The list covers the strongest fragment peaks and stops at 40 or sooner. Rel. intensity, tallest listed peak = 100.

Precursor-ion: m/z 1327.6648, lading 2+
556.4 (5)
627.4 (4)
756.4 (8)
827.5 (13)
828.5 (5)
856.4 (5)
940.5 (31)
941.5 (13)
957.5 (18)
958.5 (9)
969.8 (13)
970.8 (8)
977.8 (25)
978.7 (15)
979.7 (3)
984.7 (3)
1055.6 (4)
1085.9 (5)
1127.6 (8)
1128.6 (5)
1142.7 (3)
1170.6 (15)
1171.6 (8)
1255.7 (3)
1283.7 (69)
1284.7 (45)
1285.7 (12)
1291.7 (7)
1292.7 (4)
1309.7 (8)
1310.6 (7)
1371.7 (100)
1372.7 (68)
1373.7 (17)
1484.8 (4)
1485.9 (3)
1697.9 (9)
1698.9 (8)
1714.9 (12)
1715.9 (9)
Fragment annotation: b5 (556.4), b6 (627.4), b7 (756.4), b8 (827.5), b8 13C (828.5), y8 (856.4), b9 (940.5), b9 13C (941.5), y9 (957.5), y9 13C (958.5), b10 (1055.6), y21^2+ (1085.9), y11 (1127.6), y11 13C (1128.6), b11 (1170.6), b11 13C (1171.6), a12 (1255.7), b12 (1283.7), b12 13C (1284.7), y13 (1371.7), y13 13C (1372.7), y14 (1484.8), y14 13C (1485.9), b16 (1697.9), b16 13C (1698.9), y16 (1714.9), y16 13C (1715.9)
Best candidate: [Gln->pyro-Glu]-QFLLAAEAIDDIPFGITSSSDVFSK
Est. probability: 99%
PTMs: cyclisation to pyroglutamate on the N-terminus | Chemical formula: C122H184N26O40 | Calculated monoisotopic mass: 2653.3163 Da | Share of listed intensity explained: 79% | From protein: Protein disulfide-isomerase (P4HB, A0A9L0RNA6) | Organism: Equus caballus | Neutral mass: 2653.315 Da | Order not fixed by the main ion series: Q1-L4, P13-F14, G15-I16, S18-K25

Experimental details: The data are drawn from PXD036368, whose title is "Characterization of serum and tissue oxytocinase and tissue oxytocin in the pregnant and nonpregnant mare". The sample originates from Equus caballus. The sample was digested using trypsin. MS instrument: Orbitrap Fusion. Fragment m/z values are accurate only to about 0.5.